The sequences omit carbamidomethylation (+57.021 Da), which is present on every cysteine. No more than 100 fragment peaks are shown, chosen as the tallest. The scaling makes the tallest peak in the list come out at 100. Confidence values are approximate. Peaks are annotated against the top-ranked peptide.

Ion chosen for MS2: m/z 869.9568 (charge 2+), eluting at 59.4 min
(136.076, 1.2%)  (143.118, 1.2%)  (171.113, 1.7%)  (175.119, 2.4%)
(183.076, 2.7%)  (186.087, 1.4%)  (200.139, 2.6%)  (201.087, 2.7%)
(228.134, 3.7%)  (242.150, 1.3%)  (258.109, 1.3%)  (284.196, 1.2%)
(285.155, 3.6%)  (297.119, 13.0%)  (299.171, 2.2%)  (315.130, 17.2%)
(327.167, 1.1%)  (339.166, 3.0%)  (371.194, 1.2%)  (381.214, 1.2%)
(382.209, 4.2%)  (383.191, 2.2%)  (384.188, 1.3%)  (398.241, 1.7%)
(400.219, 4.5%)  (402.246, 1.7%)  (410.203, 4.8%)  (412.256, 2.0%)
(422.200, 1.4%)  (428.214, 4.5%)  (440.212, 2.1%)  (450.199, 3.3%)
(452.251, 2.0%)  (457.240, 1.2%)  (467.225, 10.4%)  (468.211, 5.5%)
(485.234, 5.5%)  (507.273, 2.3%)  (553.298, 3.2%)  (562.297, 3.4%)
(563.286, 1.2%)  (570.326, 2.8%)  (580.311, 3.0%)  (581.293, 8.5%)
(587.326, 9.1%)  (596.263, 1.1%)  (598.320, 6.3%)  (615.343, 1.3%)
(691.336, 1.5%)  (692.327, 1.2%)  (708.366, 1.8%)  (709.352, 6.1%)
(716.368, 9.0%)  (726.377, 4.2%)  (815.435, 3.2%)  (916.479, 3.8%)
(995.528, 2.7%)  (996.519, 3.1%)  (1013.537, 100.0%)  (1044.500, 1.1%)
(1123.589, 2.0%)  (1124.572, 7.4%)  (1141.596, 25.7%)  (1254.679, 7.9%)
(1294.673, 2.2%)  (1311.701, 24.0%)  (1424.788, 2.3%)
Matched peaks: 143.12: int(LG-CO), 171.11: int(LG), 175.12: y1, 183.08: b2-H2O, 186.09: int(AN), 200.14: int(NL-CO), 201.09: b2, 228.13: int(NL), 242.15: int(LQ), 284.20: int(LGL), 285.16: int(NLG), 297.12: b3-H2O, 299.17: int(ANL), 315.13: b3, 327.17: int(QPT), 398.24: int(NLGL), 400.22: a4, 402.25: y3, 410.20: b4-H2O, 412.26: int(LGLQ), 428.21: b4, 457.24: a5, 467.23: b5-H2O, 468.21: b5-NH3, 485.23: b5, 507.27: y9^2, 562.30: y10-H2O^2, 570.33: a6, 580.31: b6-H2O, 581.29: b6-NH3, 587.33: y5, 598.32: b6, 708.37: b7-H2O, 709.35: b7-NH3, 716.37: y6, 726.38: b7, 815.44: y7, 916.48: y8, 995.53: y9-H2O, 996.52: y9-NH3, 1013.54: y9, 1123.59: y10-H2O, 1124.57: y10-NH3, 1141.60: y10, 1254.68: y11, 1294.67: y12-NH3, 1311.70: y12, 1424.79: y13
Likeliest peptide: EANLGLQPTVEGQNLR
Assignment confidence: almost certain
Runners-up: n/a
Molecular formula: C73H123N23O26 | Error: -1.1 ppm | From protein: Ribosome-recycling factor (frr, A0A3G8M1L0) | Protein positions: 85-100 | Measured neutral mass: 1737.899 Da

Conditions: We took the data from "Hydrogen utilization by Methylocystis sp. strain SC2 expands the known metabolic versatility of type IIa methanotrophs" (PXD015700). The sample under study is from Methylocystis hydrogenophila. Sample details: strain: SC2; material: cells. Proteolysis: trypsin. Recorded on Q Exactive.